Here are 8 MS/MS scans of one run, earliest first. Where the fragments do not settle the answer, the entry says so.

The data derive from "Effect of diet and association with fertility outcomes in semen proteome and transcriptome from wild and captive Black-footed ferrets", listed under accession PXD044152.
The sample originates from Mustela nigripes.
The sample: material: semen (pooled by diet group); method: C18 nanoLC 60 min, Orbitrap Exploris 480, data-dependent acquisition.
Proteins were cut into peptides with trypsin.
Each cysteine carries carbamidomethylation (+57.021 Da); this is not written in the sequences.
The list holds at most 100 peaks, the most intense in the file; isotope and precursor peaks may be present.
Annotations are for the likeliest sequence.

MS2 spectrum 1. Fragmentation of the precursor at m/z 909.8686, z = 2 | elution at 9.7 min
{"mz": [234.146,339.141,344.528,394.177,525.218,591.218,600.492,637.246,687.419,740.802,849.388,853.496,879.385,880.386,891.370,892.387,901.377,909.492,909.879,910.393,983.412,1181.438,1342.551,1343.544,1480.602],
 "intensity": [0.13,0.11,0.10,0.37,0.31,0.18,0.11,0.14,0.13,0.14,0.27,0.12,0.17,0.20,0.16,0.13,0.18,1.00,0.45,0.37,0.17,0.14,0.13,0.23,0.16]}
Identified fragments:
234.146 → y2 +SK
394.177 → y3 +C
525.218 → y4 +M
983.412 → y8
1343.544 → y12
1480.602 → y13 +H
740.802 → y13^2
339.141 → b3 +NSH
1181.438 → b11
591.218 → b11^2
Best hit: NSHHSSAN[+0.9840]ACNIMCSK
Estimated confidence: more likely than not
Competing matches: NSHHSSANACN[+0.9840]IMCSK [less likely]

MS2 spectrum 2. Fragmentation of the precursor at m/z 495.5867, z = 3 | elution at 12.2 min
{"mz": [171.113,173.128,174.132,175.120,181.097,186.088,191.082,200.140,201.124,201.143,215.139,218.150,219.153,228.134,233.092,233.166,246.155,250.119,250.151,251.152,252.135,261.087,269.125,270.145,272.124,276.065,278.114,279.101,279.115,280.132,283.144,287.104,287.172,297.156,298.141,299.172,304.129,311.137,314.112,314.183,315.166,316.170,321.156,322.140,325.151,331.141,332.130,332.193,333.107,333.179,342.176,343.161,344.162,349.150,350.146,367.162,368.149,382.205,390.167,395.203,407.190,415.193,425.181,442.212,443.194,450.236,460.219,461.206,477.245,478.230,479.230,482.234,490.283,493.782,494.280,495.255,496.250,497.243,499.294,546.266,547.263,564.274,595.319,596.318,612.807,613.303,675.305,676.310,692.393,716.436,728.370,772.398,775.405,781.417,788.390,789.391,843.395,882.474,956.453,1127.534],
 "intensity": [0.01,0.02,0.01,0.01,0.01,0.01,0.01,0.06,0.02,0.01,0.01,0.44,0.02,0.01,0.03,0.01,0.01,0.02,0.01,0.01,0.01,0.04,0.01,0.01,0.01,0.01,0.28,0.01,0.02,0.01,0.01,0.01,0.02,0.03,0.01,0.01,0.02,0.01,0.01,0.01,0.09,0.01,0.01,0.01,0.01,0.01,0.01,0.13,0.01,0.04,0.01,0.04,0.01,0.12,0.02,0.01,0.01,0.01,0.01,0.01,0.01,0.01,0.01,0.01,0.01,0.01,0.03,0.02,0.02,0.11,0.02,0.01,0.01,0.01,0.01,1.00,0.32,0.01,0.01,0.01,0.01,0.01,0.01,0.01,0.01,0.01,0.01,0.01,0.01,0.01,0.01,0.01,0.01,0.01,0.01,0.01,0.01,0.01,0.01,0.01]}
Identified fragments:
477.245 → y4
460.219 → y4-NH3
395.203 → b7-NH3^2
Best hit: DVAHRNLMAMAQK
Estimated confidence: less likely
Competing matches: IFPGNLDNN[+0.9840]SHKK [less likely]; IFPGN[+0.9840]LDNNSHKK [less likely]; IFPGNLDN[+0.9840]NSHKK [less likely]

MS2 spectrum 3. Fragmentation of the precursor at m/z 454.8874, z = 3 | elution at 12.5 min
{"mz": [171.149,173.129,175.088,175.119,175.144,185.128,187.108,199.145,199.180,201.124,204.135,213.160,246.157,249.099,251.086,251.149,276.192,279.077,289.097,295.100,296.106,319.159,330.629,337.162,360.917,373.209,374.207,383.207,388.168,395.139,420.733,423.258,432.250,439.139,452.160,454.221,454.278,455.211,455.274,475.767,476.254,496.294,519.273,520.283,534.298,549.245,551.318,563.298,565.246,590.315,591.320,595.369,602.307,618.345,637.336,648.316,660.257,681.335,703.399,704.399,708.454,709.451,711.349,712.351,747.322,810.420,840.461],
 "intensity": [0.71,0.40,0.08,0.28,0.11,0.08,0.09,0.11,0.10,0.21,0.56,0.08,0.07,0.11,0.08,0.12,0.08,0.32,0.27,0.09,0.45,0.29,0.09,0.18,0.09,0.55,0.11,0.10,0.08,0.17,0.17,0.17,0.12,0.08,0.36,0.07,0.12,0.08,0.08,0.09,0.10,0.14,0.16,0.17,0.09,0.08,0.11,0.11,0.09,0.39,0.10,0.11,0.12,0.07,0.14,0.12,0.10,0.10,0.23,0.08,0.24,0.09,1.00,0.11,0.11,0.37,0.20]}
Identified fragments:
204.135 → y2 +GK
319.159 → y3 +D
432.250 → y4 +I
519.273 → y5 +S
590.315 → y6 +A
703.399 → y7 +I
840.461 → y8 +H
420.733 → y8^2
520.283 → y10^2 +AQ
395.139 → b3 +CYA
660.257 → b5 +QH
330.629 → b5^2
187.108 → y2-NH3
476.254 → y9-NH3^2
296.106 → a2
337.162 → AQH internal
591.320 → y6 isotope
704.399 → y7 isotope
Best hit: CYAQHIASIDGK
Estimated confidence: almost certain

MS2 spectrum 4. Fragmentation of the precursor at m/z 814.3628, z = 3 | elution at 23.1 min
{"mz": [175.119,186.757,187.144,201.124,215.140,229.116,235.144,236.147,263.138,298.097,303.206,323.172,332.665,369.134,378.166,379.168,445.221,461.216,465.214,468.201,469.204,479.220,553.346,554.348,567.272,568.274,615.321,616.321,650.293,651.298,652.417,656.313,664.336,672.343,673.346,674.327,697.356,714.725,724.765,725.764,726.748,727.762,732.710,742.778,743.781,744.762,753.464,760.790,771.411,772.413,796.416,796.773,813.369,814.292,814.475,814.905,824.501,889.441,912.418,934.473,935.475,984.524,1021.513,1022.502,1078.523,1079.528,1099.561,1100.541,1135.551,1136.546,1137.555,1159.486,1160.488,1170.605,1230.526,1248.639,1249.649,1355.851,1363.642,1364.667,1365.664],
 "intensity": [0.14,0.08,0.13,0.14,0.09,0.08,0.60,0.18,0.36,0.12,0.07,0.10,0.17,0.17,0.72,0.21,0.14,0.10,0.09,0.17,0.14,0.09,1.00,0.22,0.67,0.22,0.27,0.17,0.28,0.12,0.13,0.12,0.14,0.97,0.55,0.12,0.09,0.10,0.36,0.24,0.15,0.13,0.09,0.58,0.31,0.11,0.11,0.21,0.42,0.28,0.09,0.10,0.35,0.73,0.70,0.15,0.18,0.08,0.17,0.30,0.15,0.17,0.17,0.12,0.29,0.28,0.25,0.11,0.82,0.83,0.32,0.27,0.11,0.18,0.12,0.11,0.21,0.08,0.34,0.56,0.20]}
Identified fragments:
465.214 → y4
650.293 → y6 +GQ
912.418 → y8 +VY
1159.486 → y10 +SC
1230.526 → y11 +A
298.097 → b2 +CH
369.134 → b3 +A
468.201 → b4 +V
567.272 → b5 +V
332.665 → b6^2 +P
889.441 → b8 +PQ
445.221 → b8^2
568.274 → b5 isotope
651.298 → y6 isotope
1160.488 → y10 isotope
Best hit: CHAVVPPQSSFASCVYGQCGTK via the M+1 peak
Estimated confidence: almost certain

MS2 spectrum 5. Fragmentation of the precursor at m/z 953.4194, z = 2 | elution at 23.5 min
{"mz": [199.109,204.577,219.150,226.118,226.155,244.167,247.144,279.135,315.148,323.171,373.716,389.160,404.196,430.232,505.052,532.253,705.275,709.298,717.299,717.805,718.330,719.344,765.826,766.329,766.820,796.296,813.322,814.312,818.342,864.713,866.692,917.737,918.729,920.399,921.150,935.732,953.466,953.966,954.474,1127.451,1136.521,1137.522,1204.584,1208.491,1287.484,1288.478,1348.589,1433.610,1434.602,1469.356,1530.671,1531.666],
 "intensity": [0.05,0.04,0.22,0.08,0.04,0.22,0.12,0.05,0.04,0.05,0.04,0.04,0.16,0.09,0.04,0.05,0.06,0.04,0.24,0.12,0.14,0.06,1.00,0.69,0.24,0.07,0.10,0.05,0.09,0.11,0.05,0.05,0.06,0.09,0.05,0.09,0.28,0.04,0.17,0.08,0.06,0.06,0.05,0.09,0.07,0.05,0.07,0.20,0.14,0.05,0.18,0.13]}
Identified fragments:
244.167 → y2 +PK
404.196 → y3 +C
532.253 → y4 +Q
718.330 → y5 +W
920.399 → y7 +SD
1208.491 → y9 +CQ
1433.610 → y11 +PQ
717.299 → y11^2
1530.671 → y12 +P
765.826 → y12^2
247.144 → b2 +VF
226.155 → y2-H2O
219.150 → a2
226.118 → PQ internal
315.148 → WQ internal
323.171 → PPQ internal
717.805 → y11^2 isotope
766.329 → y12^2 isotope
1434.602 → y11 isotope
1531.666 → y12 isotope
Best hit: VFEPPQCQSDWQCPK
Estimated confidence: almost certain

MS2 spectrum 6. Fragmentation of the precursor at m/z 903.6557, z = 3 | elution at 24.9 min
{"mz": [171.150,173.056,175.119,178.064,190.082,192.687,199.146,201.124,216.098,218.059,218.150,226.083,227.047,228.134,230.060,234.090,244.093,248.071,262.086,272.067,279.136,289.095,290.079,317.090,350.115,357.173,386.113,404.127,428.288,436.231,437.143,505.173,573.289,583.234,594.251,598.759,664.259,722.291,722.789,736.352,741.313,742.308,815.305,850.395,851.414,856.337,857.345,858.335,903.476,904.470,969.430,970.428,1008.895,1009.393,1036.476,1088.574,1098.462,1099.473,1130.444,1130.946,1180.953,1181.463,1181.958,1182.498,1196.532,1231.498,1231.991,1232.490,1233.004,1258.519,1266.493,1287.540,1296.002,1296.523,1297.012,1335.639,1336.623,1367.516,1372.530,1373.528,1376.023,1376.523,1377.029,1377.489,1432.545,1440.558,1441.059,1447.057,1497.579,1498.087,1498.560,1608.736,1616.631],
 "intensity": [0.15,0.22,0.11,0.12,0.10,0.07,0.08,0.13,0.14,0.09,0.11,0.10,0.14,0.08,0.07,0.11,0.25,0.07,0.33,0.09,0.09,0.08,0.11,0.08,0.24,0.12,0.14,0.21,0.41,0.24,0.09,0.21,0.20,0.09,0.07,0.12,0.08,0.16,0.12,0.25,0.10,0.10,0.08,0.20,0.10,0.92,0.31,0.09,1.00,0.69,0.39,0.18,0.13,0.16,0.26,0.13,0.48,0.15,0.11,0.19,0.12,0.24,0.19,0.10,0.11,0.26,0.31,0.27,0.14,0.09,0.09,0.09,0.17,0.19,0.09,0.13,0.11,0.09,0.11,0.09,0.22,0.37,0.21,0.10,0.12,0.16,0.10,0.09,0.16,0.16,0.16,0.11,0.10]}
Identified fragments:
190.082 → y2 +GN
350.115 → y3 +C
437.143 → y4 +S
594.251 → b4
741.313 → b5 +F
856.337 → b6 +D
969.430 → b7 +I
1098.462 → b8 +E
1372.530 → b10 +CN
722.291 → b11^2 +A
173.056 → y2-NH3
244.093 → AGD internal
722.789 → b11^2 isotope
857.345 → b6 isotope
970.428 → b7 isotope
1099.473 → b8 isotope
1373.528 → b10 isotope
Best hit: RYCNFDIECNAGDYCCSSSCGN
Estimated confidence: almost certain

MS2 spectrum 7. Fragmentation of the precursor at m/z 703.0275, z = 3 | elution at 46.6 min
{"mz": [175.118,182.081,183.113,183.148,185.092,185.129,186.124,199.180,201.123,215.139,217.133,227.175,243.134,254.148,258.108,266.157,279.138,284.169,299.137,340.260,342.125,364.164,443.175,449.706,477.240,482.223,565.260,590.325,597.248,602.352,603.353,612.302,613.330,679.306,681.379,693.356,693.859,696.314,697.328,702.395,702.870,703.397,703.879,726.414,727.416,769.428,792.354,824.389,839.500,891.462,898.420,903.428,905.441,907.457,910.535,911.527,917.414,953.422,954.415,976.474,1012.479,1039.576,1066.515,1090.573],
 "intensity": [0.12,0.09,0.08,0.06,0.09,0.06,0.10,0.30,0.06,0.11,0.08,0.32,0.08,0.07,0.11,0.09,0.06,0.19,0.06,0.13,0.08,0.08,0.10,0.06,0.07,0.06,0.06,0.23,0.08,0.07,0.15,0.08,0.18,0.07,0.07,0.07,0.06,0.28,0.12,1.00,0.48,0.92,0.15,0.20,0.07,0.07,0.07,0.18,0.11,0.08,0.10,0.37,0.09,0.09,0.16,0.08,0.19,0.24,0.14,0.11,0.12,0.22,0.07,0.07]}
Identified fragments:
284.169 → y2 +HK
613.330 → y5 +DTI
726.414 → y6 +I
839.500 → y7 +L
910.535 → y8 +A
1039.576 → y9 +E
443.175 → b4
597.248 → b6 +PG
696.314 → b7 +V
824.389 → b8 +Q
953.422 → b9 +E
1066.515 → b10 +L
254.148 → PGV internal
727.416 → y6 isotope
Best hit: TPEDPGVQELEALIDTIHK via the M+2 peak
Estimated confidence: more likely than not
Competing matches: TPEDPGVQ[+0.9840]ELEALIDTIHK via the M+1 peak [less likely]

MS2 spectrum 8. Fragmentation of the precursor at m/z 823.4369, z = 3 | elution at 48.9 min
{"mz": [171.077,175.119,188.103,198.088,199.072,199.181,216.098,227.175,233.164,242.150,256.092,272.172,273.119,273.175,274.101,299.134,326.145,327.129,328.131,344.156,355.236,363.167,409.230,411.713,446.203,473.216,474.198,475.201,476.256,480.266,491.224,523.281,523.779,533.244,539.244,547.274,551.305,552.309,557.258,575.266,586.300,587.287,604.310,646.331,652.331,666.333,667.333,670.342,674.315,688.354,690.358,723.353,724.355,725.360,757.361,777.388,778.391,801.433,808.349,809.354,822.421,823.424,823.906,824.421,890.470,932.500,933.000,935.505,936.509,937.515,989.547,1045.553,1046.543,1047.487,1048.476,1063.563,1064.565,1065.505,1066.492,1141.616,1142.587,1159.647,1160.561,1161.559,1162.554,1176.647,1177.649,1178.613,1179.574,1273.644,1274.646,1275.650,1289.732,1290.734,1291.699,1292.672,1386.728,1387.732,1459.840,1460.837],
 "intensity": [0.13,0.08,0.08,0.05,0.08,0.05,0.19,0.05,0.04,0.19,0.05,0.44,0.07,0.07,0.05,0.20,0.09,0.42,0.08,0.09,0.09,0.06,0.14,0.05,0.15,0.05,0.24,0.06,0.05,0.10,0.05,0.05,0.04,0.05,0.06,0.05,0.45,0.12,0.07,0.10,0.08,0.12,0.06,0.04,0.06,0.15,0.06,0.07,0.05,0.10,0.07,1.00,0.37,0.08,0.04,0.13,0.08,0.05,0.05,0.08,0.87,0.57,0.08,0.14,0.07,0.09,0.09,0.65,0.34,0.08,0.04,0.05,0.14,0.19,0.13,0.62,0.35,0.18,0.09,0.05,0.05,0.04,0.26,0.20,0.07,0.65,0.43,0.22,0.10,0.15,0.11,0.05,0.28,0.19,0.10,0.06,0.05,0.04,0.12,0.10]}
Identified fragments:
175.119 → y1 +R
272.172 → y2 +P
409.230 → y3 +H
480.266 → y4 +A
551.305 → y5 +A
666.333 → y6 +D
723.353 → y7 +G
411.713 → y8^2 +V
935.505 → y9 +L
1063.563 → y10 +Q
1176.647 → y11 +L
1289.732 → y12 +I
1459.840 → y14 +GL
932.500 → y18^2
216.098 → b2 +QS
273.119 → b3 +G
344.156 → b4 +A
491.224 → b5 +F
604.310 → b6 +L
1045.553 → y10-H2O
1046.543 → y10-NH3
523.281 → y10-H2O^2
198.088 → b2-H2O
199.072 → b2-NH3
256.092 → b3-NH3
326.145 → b4-H2O
327.129 → b4-NH3
473.216 → b5-H2O
474.198 → b5-NH3
586.300 → b6-H2O
587.287 → b6-NH3
674.315 → b7-NH3
1160.561 → b12-H2O
1273.644 → b13-H2O
1386.728 → b14-H2O
188.103 → a2
199.181 → LI-CO internal
227.175 → LI internal
242.150 → LQ internal
274.101 → SEG internal
355.236 → ILQ internal
363.167 → SGAF internal
273.175 → y2 isotope
328.131 → b4-NH3 isotope
475.201 → b5-NH3 isotope
523.779 → y10-H2O^2 isotope
552.309 → y5 isotope
667.333 → y6 isotope
724.355 → y7 isotope
725.360 → y7 2nd isotope
933.000 → y18^2 isotope
936.509 → y9 isotope
937.515 → y9 2nd isotope
1064.565 → y10 isotope
1161.559 → b12-H2O isotope
1162.554 → b12-H2O 2nd isotope
1177.649 → y11 isotope
1274.646 → b13-H2O isotope
1275.650 → b13-H2O 2nd isotope
1290.734 → y12 isotope
1387.732 → b14-H2O isotope
1460.837 → y14 isotope
Best hit: QSGAFLSTSEGLILQLVGDAAHPR via the M+1 peak
Estimated confidence: almost certain